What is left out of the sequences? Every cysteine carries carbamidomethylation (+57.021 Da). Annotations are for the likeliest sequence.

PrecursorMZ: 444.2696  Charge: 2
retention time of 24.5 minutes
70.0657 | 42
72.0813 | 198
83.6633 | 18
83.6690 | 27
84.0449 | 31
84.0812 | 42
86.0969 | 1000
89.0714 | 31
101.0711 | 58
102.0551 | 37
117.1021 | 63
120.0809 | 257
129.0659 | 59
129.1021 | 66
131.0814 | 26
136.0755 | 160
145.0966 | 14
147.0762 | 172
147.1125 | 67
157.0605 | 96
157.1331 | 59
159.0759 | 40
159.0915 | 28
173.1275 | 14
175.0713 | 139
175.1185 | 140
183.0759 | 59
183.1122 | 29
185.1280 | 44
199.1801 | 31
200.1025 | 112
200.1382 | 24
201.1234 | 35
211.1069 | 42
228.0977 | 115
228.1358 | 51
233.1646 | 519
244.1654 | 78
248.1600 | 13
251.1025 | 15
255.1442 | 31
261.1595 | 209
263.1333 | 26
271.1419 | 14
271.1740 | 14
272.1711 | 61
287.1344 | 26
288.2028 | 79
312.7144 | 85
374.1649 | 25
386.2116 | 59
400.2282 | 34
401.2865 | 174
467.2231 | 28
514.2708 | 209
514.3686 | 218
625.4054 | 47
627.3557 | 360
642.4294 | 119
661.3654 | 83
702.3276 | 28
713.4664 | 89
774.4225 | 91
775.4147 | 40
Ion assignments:
- y(1), 175.1185
- y(2), 288.2028
- y(3), 401.2865
- y(4), 514.3686
- y(5), 642.4294
- y(6), 713.4664
- b(2), 175.0713
- b(4), 374.1649
- y(2)-NH3, 271.1740
- y(5)-NH3, 625.4054
- b(2)-H2O, 157.0605
- b(3)-H2O, 228.0977
- a(2), 147.0762
- int(SAQ), 287.1344
- Imm-Q-NH3, 84.0449
- Imm-L/I, 86.0969
- Imm-Q, 101.0711
Possible peptides:
#1 SSAQIILR (confident)
PTMs: none
Calculated mass: 886.5236 Da
Precursor mass error: +1.2 ppm
Protein: NADP-dependent oxidoreductase domain-containing protein (PSYICH_LOCUS1266, A0A9P0CCY1)
Measured neutral mass: 886.525 Da

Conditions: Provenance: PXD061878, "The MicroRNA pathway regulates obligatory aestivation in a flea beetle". This sample is of Psylliodes chrysocephalus origin. Conditions of this sample: material: whole body, adult females (pool of 4). Cleavage enzyme: trypsin. Precursors were fragmented using HCD; instrument: Q Exactive.